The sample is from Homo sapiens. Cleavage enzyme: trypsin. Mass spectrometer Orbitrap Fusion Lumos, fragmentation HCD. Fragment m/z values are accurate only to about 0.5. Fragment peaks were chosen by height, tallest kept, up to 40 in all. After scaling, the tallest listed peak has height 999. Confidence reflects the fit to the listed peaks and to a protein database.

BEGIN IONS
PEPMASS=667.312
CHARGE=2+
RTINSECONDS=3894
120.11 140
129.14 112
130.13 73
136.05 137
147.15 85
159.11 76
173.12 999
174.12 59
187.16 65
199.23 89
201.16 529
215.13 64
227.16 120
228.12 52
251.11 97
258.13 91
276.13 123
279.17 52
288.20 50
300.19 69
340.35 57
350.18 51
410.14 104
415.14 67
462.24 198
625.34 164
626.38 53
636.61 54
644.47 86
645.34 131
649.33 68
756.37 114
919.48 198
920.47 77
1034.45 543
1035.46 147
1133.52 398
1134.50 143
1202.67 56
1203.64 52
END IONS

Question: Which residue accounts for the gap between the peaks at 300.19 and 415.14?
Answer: Gap: 114.95 | Match: aspartate (D) | Residue mass: 115.03

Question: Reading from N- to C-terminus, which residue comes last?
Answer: Lysine, symbol K.

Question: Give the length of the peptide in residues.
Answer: A total of 10 residues.

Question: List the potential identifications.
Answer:
* SLVDYMYWEK - confident, 99%

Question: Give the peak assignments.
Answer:
147.15 → y1
276.13 → y2
462.24 → y3
625.34 → y4
756.37 → y5
919.48 → y6
1034.45 → y7
1133.52 → y8
201.16 → b2
300.19 → b3
415.14 → b4
129.14 → y1-H2O
258.13 → y2-H2O
173.12 → a2
136.05 → imm Y
159.11 → imm W
626.38 → y4 iso1
920.47 → y6 iso1
1035.46 → y7 iso1
1134.50 → y8 iso1

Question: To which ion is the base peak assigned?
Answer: You are looking at a2 at m/z 173.12, which corresponds to the first 2 residues (SL), charge 1+, minus CO.